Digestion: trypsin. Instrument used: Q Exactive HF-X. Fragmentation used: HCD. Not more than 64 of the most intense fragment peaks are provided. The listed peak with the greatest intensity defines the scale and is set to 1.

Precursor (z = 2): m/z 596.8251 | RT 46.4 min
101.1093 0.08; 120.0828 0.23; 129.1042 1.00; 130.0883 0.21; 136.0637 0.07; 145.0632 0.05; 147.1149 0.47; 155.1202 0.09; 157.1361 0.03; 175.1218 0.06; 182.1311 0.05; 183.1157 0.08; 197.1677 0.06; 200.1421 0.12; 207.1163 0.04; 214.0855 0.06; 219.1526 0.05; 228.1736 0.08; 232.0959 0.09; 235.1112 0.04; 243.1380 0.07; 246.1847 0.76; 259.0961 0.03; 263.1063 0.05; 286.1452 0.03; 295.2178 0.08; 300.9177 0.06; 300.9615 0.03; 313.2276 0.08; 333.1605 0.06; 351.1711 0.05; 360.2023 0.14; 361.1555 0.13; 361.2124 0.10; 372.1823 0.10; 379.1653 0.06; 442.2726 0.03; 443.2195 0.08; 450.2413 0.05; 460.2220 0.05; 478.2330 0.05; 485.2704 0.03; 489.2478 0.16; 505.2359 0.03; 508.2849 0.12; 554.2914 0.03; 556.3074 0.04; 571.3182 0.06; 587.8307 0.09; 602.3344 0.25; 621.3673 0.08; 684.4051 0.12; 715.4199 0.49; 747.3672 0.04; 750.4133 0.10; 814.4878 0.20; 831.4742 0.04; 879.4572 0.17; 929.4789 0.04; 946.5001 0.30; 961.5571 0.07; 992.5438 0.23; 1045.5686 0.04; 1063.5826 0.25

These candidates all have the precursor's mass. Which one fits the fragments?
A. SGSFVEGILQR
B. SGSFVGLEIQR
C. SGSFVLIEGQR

C
b and y ions matched in the spectrum: 8 for A, 8 for B and 11 for C.

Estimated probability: 0.90
Labelled peaks:
y1 +R: 175.12
y3 +GQ: 360.20
y4 +E: 489.25
y5 +I: 602.33
y6 +L: 715.42
y7 +V: 814.49
y8 +F: 961.56
b2 +SG: 145.06
b3 +S: 232.10
b4 +F: 379.17
b5 +V: 478.23
b3-H2O: 214.09
b4-H2O: 361.16
b5-H2O: 460.22
a4: 351.17
a5: 450.24
immonium F: 120.08
Probable second peptide in the scan: KAIEEIFDVK, charge 2, m/z 596.34; its peaks: y1 147.11, b2 200.14, y2 246.18, b3 313.23, y3 361.21, b4 442.27, y4 508.28, b5 571.32, y5 621.37, b6 684.41, y6 750.41, b7 831.47, y7 879.46, b8 946.50, y8 992.54, b9 1045.57, y9 1063.58